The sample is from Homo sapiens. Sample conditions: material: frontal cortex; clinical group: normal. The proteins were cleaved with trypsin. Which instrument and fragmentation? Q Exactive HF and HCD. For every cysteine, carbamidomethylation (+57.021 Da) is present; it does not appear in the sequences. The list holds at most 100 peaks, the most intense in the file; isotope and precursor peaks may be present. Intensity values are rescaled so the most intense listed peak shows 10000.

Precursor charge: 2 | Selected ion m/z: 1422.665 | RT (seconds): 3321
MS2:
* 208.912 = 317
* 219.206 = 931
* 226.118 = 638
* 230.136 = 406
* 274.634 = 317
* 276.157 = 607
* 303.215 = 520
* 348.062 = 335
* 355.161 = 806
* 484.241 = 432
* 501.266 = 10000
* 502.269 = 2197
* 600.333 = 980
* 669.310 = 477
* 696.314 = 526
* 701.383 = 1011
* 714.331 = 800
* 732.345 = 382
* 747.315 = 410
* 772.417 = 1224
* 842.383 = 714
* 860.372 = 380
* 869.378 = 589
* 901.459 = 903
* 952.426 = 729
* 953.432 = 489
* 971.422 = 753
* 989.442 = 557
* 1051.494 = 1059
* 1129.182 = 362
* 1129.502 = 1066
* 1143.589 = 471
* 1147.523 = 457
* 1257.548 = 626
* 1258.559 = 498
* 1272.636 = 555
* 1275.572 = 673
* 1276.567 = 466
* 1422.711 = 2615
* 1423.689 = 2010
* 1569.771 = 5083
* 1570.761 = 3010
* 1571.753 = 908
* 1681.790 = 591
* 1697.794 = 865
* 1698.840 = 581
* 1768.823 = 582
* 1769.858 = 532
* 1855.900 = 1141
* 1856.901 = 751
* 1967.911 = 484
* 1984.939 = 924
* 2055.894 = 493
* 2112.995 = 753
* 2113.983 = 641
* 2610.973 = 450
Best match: IGTETTEGAESAQPEAEELEATVPQEK, near certain
Modifications: none
Bonds covered: 13 of 26
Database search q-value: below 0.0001
Source protein: Amphiphysin (AMPH, P49418)
Location: 512-538
Explained peaks: internal QP at 226.118; y2 at 276.157; internal QPE at 355.161; b5-H2O at 484.241; y4 at 501.266; y4 M+1 at 502.269; y5 at 600.333; internal PEAEEL at 669.310; y6 at 701.383; b7-H2O at 714.331; b7 at 732.345; y7 at 772.417; b9-H2O at 842.383; y8 at 901.459; b10-H2O at 971.422; b10 at 989.442; b12-H2O at 1129.502; y10 at 1143.589; b12 at 1147.523; b13-H2O at 1257.548; b13-H2O M+1 at 1258.559; y11 at 1272.636; b13 at 1275.572; b13 M+1 at 1276.567; y14 at 1569.771; y14 M+1 at 1570.761; y14 M+2 at 1571.753; y15 at 1697.794; y17 at 1855.900; y17 M+1 at 1856.901; y18-NH3 at 1967.911; y18 at 1984.939; b20-NH3 at 2055.894; y20 at 2112.995; y20 M+1 at 2113.983